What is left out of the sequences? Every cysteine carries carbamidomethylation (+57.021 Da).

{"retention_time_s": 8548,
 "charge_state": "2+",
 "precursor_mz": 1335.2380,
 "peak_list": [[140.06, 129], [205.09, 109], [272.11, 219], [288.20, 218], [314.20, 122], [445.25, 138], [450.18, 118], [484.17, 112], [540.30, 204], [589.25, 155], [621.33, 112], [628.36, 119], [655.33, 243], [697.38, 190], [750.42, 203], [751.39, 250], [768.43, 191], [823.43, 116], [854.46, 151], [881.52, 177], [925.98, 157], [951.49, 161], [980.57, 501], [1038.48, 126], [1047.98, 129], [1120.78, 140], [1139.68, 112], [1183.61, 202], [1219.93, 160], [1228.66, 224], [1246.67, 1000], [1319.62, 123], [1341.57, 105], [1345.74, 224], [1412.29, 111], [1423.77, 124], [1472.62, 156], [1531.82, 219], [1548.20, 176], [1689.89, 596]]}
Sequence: ALAAAGAEILVGTWVPALNIFESSLR
Confidence in the match: 90%
Formula: C123H197N31O35
Calculated mass: 2668.4588 Da
Bond coverage: 8 of 25
Source protein: Enoyl-[acyl-carrier-protein] reductase [NADH], chloroplastic (L484_018412, W9QYC5)
Stretches of unproven order: A1-E8, G12-T13, P16-S24, L25-R26
Fragment matches: 288.20 [y2], 445.25 [y4-NH3], 655.33 [b8], 750.42 [b9-H2O], 768.43 [b9], 881.52 [b10], 980.57 [b11], 1228.66 [y11-H2O], 1246.67 [y11], 1345.74 [y12], 1423.77 [b15], 1531.82 [y13], 1689.89 [y15]

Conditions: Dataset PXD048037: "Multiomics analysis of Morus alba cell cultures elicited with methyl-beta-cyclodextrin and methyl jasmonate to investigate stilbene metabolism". Species: Morus alba. Conditions of this sample: material: suspension culture cells; extract: total protein, phenol extraction, tryptic digest. Protease for the digest: trypsin. Fragmentation: CID; instrument: 6550 iFunnel Q-TOF LC/MS.